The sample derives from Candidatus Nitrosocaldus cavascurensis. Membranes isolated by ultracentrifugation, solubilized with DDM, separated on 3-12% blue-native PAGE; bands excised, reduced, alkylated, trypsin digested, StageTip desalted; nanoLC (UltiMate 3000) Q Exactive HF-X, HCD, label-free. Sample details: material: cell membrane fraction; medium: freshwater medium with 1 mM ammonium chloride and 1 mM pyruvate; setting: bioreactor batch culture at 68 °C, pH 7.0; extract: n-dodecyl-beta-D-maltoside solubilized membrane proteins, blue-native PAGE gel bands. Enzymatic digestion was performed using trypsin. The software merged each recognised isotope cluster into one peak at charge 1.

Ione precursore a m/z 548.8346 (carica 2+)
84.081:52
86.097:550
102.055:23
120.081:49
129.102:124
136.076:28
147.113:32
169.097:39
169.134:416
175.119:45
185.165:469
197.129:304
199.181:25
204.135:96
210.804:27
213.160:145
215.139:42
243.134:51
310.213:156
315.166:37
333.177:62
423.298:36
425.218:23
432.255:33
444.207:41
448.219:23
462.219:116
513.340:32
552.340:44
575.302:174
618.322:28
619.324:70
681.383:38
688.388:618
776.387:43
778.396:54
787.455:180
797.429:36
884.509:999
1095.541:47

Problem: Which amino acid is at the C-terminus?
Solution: K, lysine.

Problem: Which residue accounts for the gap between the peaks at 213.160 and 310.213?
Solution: For a gap of 97.053, the match is proline (P), with residue mass 97.053.

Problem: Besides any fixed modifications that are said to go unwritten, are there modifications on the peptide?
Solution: Nope.

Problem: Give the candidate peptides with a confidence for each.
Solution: IVPVLIEEGK (very high, 99%)

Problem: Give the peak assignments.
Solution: immonium K-NH3 at 84.081, immonium L/I at 86.097, immonium E at 102.055, y1-H2O at 129.102, y1 at 147.113, internal VP-CO at 169.134, a2 at 185.165, internal VP at 197.129, y2 at 204.135, b2 at 213.160, internal IE-CO at 215.139, internal IE at 243.134, b3 at 310.213, y3-H2O at 315.166, y3 at 333.177, internal PVLI at 423.298, y4-H2O at 444.207, y4 at 462.219, internal PVLIE at 552.340, y5 at 575.302, internal PVLIEE at 681.383, y6 at 688.388, y7 at 787.455, y8 at 884.509

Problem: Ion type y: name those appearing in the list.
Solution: y1, y2, y3, y4, y5, y6, y7 and y8.

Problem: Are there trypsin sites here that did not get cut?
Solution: None were missed.

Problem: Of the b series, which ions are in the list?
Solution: b2 and b3.

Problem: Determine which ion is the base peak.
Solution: Peak m/z 884.509 -> y8: the last 8 residues (PVLIEEGK), charge 1+.